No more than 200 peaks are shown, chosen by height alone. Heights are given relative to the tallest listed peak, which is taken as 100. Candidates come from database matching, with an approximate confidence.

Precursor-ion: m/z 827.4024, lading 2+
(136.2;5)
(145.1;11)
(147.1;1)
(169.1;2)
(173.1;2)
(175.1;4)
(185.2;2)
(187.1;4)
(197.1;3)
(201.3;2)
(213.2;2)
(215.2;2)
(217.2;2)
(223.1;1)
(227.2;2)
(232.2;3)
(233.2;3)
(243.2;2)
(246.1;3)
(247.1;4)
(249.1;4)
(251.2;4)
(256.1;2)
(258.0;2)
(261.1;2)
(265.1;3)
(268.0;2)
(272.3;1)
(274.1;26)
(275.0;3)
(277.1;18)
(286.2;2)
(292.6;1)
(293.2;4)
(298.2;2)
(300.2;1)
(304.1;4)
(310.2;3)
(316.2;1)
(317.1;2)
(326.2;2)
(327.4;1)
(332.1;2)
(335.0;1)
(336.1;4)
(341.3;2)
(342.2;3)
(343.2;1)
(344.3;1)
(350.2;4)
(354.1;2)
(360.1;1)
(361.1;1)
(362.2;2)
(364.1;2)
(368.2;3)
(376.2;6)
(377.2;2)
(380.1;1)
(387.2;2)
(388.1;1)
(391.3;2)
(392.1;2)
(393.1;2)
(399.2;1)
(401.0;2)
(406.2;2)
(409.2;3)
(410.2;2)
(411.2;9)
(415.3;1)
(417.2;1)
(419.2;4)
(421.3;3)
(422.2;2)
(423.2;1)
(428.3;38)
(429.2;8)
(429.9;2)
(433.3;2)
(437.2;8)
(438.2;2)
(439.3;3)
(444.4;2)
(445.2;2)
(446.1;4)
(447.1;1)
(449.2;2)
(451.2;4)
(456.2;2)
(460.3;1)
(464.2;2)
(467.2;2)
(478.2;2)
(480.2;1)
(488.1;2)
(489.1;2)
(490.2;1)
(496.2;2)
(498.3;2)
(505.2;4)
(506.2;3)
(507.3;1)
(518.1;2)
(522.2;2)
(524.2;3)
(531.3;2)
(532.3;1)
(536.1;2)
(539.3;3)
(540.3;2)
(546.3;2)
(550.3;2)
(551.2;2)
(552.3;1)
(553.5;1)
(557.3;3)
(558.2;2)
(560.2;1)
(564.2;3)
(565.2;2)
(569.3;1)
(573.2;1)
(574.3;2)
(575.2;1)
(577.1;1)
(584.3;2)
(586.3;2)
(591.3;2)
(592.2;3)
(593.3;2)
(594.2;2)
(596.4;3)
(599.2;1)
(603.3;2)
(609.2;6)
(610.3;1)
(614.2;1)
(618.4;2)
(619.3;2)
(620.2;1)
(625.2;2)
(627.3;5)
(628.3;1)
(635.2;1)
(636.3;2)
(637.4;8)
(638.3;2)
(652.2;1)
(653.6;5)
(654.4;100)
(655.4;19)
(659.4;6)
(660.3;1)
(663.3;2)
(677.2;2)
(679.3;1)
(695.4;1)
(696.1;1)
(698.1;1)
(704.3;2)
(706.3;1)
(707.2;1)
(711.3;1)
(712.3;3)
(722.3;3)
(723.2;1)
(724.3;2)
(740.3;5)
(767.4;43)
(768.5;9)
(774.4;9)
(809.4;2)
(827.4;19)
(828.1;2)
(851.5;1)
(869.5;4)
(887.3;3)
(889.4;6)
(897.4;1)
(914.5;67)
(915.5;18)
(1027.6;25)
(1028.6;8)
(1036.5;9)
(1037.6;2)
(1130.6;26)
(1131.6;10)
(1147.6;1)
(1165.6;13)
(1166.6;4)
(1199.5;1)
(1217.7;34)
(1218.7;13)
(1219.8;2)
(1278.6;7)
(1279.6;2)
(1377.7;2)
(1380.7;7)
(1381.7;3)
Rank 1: SGEYSCIFLPEPVGR
Match confidence: 0.99
Mods: none; Monoisotopic mass: 1652.7868 Da; Explained intensity: 60%; Precursor neutral mass: 1652.790 Da; Residues the ladder does not order: S1-G2, P12-V13
What each peak is:
- Imm-Y, 136.2
- b2, 145.1
- y1, 175.1
- y2-NH3, 215.2
- y2, 232.2
- a3, 246.1
- b3-H2O, 256.1
- b3, 274.1
- a4, 409.2
- y4-NH3, 411.2
- b4-H2O, 419.2
- y4, 428.3
- y4 13C, 429.2
- b4, 437.2
- b4 13C, 438.2
- b5, 524.2
- y5, 557.3
- y5 13C, 558.2
- b6-H2O, 609.2
- b6-H2O 13C, 610.3
- b6, 627.3
- b6 13C, 628.3
- y6-NH3, 637.4
- y6-NH3 13C, 638.3
- y6, 654.4
- y6 13C, 655.4
- a7, 712.3
- b7-H2O, 722.3
- b7-H2O 13C, 723.2
- b7, 740.3
- y7, 767.4
- y7 13C, 768.5
- b8-H2O, 869.5
- b8, 887.3
- y8, 914.5
- y8 13C, 915.5
- y9, 1027.6
- y9 13C, 1028.6
- y10, 1130.6
- y10 13C, 1131.6
- y11, 1217.7
- y11 13C, 1218.7
- y12, 1380.7
- y12 13C, 1381.7

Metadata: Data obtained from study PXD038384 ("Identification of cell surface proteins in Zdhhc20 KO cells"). The sample was taken from Mus musculus. Sample conditions: material: pancreatic cancer cells; genotype: wild type (parental); extract: cell surface biotinylation enrichment. The digestion used trypsin. Instrument: Orbitrap Fusion Lumos; fragmentation: HCD. Fragments were measured at unit resolution, so match them within 0.5 m/z.